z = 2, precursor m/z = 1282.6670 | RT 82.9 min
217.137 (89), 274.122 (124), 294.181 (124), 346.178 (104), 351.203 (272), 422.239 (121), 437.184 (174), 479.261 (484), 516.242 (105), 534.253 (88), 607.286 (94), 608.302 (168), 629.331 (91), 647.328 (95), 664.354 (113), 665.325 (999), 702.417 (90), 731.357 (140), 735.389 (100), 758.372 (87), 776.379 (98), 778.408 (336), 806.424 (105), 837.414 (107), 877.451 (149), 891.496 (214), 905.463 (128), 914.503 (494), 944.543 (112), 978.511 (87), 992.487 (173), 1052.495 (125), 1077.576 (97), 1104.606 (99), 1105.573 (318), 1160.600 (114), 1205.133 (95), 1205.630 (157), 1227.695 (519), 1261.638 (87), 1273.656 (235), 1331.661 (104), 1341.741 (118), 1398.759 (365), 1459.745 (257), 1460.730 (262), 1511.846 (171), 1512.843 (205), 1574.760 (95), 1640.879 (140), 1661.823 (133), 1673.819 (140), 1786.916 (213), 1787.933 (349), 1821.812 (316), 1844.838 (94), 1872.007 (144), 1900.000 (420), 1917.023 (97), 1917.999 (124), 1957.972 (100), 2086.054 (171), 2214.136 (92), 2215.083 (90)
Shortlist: {"MITFEDVRIPEENVLIGEGAGFK": "fairly confident, 90%"}
PTMs: none
Calculated monoisotopic mass: 2563.2992 Da
Precursor error: +7.9 ppm
Intensity explained: 55%
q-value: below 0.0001
Protein: Medium-chain specific acyl-CoA dehydrogenase, mitochondrial (100114108, A0A7M7QWU1)
Location: 239-261
Protein's organism: Nasonia vitripennis
Precursor neutral mass: 2563.319 Da
Interpreted peaks:
665.325  y_7
914.503  y_17^2
479.261  y_5
1900.000  b_16
1787.933  b_15 M+1
778.408  y_8
1105.573  b_9
351.203  y_3
1459.745  y_14
1273.656  precursor-H2O^2
891.496  y_9
1786.916  b_15
992.487  b_8
2086.054  b_18
608.302  y_6
1673.819  b_14
294.181  y_2
422.239  y_4
1160.600  y_21^2
837.414  b_14^2
1331.661  b_11
346.178  b_3
1104.606  y_11
1077.576  a_9
1574.760  b_13
2214.136  b_20
217.137  a_2

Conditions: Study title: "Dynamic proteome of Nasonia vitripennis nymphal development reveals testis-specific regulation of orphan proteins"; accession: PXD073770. Species sampled: Nasonia vitripennis. The proteins underwent trypsin digestion. Acquisition was done on Q Exactive HF.